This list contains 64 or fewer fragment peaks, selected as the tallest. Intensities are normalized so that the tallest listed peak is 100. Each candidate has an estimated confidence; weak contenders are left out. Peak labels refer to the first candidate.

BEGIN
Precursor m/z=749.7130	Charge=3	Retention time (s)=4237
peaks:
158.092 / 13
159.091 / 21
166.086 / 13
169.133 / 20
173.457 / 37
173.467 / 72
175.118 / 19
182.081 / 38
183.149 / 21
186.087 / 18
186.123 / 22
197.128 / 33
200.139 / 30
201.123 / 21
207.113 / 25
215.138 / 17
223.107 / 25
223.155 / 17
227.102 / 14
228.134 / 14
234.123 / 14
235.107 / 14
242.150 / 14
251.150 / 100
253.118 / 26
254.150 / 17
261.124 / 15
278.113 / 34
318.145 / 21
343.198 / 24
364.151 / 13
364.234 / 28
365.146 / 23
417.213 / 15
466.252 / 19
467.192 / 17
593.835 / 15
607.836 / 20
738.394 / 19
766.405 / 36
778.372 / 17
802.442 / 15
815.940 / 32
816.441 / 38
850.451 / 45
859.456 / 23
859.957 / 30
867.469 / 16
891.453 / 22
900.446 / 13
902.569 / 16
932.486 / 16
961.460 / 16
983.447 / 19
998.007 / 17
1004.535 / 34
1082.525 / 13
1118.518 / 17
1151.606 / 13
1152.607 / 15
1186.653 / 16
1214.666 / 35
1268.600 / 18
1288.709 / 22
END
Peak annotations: 182.081 = y1 | 223.155 = a2 | 235.107 = y2-H2O | 251.150 = b2 | 253.118 = y2 | 318.145 = PYG internal | 364.234 = b3 | 365.146 = SYN internal | 417.213 = PYGV internal | 607.836 = b10 2+ | 766.405 = b13 2+ | 815.940 = b14 2+ | 816.441 = b14 2+ 13C | 850.451 = b7-NH3 | 859.456 = b15 2+ | 859.957 = b15 2+ 13C | 867.469 = b7 | 998.007 = b17 2+ | 1004.535 = b8 | 1214.666 = b10
Likeliest peptide: LHLFENIHPIPYGVSYNAY (prob. 0.99)
PTMs: none
Elemental formula: C108H151N25O28
Precursor error: +0.5 ppm
Backbone bonds with an ion: 10 of 18
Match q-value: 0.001
Precursor neutral mass: 2246.117 Da

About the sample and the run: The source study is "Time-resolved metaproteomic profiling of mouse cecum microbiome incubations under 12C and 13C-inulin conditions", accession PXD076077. The protease here was trypsin. MS2 spectra: HCD, acquired on Orbitrap Fusion.